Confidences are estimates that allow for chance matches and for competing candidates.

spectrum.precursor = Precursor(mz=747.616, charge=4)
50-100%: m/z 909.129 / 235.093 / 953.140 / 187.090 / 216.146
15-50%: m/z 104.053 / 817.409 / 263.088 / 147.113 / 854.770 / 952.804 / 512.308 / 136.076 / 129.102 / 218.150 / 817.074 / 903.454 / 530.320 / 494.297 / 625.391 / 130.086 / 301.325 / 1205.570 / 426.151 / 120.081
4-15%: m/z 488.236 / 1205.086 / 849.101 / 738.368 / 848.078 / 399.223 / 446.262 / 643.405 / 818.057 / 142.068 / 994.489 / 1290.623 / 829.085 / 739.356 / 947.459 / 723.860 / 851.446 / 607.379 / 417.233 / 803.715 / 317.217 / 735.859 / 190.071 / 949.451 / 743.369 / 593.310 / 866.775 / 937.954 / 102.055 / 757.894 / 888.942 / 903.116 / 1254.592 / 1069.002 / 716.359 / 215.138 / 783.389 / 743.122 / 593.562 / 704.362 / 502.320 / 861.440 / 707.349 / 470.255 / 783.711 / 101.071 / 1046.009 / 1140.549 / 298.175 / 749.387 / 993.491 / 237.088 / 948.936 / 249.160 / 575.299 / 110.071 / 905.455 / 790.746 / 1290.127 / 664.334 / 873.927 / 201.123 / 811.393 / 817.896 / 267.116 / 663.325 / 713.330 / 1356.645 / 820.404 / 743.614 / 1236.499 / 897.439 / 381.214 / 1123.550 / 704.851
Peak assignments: 101.071: Q immonium | 102.055: E immonium | 104.053: M immonium | 110.071: H immonium | 120.081: F immonium | 129.102: y1-H2O | 130.086: y1-NH3 | 136.076: Y immonium | 147.113: y1 | 201.123: y2-NH3 | 215.138: int(LT) | 218.150: y2 | 235.093: a2 | 263.088: b2 | 317.217: y3 | 426.151: b3 | 446.262: y4 | 575.299: y5 | 738.368: y6 | 743.122: p-H2O++++ | 743.369: p-NH3++++ | 743.614: p-NH3++++ isotope | 749.387: y12-NH3++ | 757.894: y12++ | 783.389: y19+++ | 817.074: y20+++ | 817.409: y20+++ isotope | 848.078: b20+++ | 851.446: y7 | 854.770: y21+++ | 888.942: y14++ | 897.439: b7 | 909.129: y22+++ | 952.804: y23+++ | 953.140: y23+++ isotope | 1046.009: y17++ | 1069.002: b17++
Leading candidate: MMYLTTRNAEFDRHEIQIYEEVAK
Reliability: 0.99
Molecular formula: C131H203N35O41S2
Calculated monoisotopic mass: 2986.4317 Da
Cleavages seen: 15 of 23
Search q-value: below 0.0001
Species: Mus musculus
Observed mass: 2986.435 Da
Residues whose order the peaks leave open: T6-R7, N8-E10, F11-D12, R13-Q17

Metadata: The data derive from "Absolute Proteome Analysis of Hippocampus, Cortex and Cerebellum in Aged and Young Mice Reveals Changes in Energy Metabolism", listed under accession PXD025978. Organism: Mus musculus. Conditions of this sample: strain: C57BL/10J; extract: SDS lysate, MED FASP LysC and trypsin digest. The proteins underwent trypsin digestion. Instrument = Q Exactive HF; fragmentation = HCD.